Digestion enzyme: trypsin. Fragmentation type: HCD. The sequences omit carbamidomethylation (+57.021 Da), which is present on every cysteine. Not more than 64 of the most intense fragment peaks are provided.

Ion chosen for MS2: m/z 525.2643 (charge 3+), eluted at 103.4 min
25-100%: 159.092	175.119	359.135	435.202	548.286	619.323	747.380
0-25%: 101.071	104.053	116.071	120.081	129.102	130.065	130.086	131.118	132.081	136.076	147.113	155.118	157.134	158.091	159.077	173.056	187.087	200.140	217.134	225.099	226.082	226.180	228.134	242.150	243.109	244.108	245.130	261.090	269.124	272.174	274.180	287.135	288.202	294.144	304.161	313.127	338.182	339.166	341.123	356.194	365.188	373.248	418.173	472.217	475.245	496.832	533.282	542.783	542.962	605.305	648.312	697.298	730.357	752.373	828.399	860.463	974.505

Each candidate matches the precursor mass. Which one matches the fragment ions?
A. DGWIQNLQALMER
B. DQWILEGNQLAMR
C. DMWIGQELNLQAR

A, namely DGWIQNLQALMER. b and y ions matched: 11 for A, 1 for B and 1 for C.

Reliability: very strong, 99%
Annotation: 175.119: y_1+, 304.161: y_2+, 435.202: y_3+, 548.286: y_4+, 619.323: y_5+, 747.380: y_6+, 860.463: y_7+, 974.505: y_8+, 173.056: b_2+, 359.135: b_3+, 472.217: b_4+, 158.091: y_1-NH3+, 287.135: y_2-NH3+, 418.173: y_3-NH3+, 730.357: y_6-NH3+, 365.188: y_6-H2O++, 542.783: y_9-H2O++, 341.123: b_3-H2O+, 697.298: b_6-NH3+, 200.140: NL-CO internal, 228.134: NL internal, 242.150: IQ internal, 243.109: QN internal, 244.108: GW internal, 245.130: LM internal, 261.090: ME internal, 356.194: IQN internal, 101.071: immonium Q, 104.053: immonium M, 159.092: immonium W